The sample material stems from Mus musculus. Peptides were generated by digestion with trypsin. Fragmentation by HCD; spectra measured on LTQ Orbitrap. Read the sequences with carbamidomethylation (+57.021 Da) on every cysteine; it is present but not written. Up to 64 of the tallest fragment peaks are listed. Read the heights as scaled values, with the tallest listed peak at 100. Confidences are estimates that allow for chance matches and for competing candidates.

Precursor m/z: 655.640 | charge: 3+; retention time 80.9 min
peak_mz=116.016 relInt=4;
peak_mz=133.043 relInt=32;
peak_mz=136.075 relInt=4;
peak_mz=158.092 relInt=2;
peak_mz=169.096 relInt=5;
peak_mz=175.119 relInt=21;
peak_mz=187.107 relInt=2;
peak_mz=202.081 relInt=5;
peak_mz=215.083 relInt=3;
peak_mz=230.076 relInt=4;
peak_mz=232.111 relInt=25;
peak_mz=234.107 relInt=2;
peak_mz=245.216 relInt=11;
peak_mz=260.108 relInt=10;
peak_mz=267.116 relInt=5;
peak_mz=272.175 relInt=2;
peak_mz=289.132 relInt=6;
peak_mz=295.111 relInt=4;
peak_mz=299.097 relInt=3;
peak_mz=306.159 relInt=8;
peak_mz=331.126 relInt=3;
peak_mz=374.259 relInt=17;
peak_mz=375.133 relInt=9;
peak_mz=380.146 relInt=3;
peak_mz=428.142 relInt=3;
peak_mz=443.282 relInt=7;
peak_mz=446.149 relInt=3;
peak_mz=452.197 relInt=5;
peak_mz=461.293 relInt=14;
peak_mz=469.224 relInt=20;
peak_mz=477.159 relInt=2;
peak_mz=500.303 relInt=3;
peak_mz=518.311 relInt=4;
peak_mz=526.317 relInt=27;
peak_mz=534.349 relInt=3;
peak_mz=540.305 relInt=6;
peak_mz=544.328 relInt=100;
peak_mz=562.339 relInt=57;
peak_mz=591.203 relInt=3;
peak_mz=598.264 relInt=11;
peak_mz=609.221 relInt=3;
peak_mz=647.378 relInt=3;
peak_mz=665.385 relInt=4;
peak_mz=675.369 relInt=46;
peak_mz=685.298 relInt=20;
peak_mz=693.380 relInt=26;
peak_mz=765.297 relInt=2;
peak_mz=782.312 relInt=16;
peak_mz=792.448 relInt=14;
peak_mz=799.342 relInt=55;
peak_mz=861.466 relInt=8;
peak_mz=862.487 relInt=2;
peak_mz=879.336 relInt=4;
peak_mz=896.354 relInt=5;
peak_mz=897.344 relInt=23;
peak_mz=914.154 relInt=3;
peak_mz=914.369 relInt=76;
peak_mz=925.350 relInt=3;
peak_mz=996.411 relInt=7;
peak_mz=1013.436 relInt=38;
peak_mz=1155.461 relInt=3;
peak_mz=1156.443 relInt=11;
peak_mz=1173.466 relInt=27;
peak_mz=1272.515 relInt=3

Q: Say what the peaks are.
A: 175.119 y1, 306.159 y2, 469.224 y3, 598.264 y4, 685.298 y5, 799.342 y6, 914.369 y7, 1013.436 y8, 1173.466 y9, 245.216 b2, 374.259 b3, 461.293 b4, 562.339 b5, 693.380 b6, 792.448 b7, 158.092 y1-NH3, 289.132 y2-NH3, 452.197 y3-NH3, 782.312 y6-NH3, 896.354 y7-H2O, 897.344 y7-NH3, 996.411 y8-NH3, 1155.461 y9-H2O, 1156.443 y9-NH3, 443.282 b4-H2O, 544.328 b5-H2O, 675.369 b6-H2O, 665.385 a6, 202.081 int. NS, 230.076 int. DN, 232.111 int. VC-CO, 260.108 int. VC, 267.116 int. YM-CO, 295.111 int. YM, 331.126 int. NSE, 375.133 int. CVD, 380.146 int. SEY, 446.149 int. DNSE, 133.043 imm. C(cam), 136.075 imm. Y

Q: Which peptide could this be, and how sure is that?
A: (me2+4)-VLESTMVCVDNSEYMR
Probability correct: 90%